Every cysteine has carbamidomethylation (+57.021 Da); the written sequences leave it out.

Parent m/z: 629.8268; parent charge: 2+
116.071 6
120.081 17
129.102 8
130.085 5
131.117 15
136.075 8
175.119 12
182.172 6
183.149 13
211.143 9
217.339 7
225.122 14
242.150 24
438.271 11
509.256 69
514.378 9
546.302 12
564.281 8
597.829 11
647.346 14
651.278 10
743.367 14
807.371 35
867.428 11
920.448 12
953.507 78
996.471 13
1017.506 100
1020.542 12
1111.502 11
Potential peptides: {"IQPLGVM[Oxidation]EAER": 0.99}
Modified residues: oxidation on M7
Formula: C53H91N15O18S
Calculated mass: 1257.6387 Da
Precursor error: +0.3 ppm
Bond coverage: 5 of 10
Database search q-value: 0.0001
Order not fixed by the main ion series: I1-Q2, G5-V6, M7-E10
Labelled peaks:
175.119: y1
183.149: int PL-CO
211.143: int PL
225.122: b2-NH3
242.150: b2
509.256: y9(2+)
564.281: y10-H2O(2+)
597.829: parent-CH4SO(2+)
651.278: y5
743.367: y7-CH4SO
807.371: y7
867.428: b8-NH3
920.448: y8
953.507: y9-CH4SO
1017.506: y9
1020.542: b10-CH4SO

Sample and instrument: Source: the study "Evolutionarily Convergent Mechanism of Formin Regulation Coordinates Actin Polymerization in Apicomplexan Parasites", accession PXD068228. Species sampled: Toxoplasma gondii ME49. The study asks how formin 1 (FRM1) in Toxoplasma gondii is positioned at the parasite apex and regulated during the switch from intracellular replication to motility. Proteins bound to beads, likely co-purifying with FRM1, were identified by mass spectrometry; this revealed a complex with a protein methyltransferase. Recorded for this sample: strain: ME49; extract: in-gel tryptic digest. Enzyme used for proteolysis: trypsin. The mass spectrometer used for acquisition was Orbitrap Eclipse.